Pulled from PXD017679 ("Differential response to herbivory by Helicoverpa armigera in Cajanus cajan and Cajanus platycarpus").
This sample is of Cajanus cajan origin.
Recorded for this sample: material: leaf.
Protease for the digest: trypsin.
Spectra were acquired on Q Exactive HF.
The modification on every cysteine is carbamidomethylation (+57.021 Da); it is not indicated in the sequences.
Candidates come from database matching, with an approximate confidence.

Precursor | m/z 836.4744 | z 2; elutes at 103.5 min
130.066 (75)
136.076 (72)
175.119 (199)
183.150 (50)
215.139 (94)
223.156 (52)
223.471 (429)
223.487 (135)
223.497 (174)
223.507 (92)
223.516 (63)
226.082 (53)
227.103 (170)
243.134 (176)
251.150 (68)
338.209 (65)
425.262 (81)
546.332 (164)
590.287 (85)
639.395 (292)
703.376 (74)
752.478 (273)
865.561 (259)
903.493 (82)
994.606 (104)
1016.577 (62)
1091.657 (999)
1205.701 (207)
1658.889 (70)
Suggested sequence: [-17.0265]-QLIENPELLTLHLR
ID confidence: near certain
Other candidates: none in contention
Modified residues: cyclisation to pyroglutamate on the N-terminus
Formula: C76H126N20O22
Mass error: -0.8 ppm
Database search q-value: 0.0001
Protein: Dihydrolipoamide acetyltransferase component of pyruvate dehydrogenase complex (KK1_004409, A0A151STN0)
Protein positions: 419-432
Stretches of unproven order: Q1-I3, T10-L11, H12-L13
What each peak is: 175.119 = y1 | 425.262 = y3 | 639.395 = y5 | 752.478 = y6 | 865.561 = y7 | 994.606 = y8 | 1091.657 = y9 | 546.332 = y9²⁺ | 1205.701 = y10 | 338.209 = b3 | 215.139 = int(LT) | 223.156 = int(LH-CO) | 227.103 = int(PE) | 243.134 = int(IE) | 251.150 = int(LH)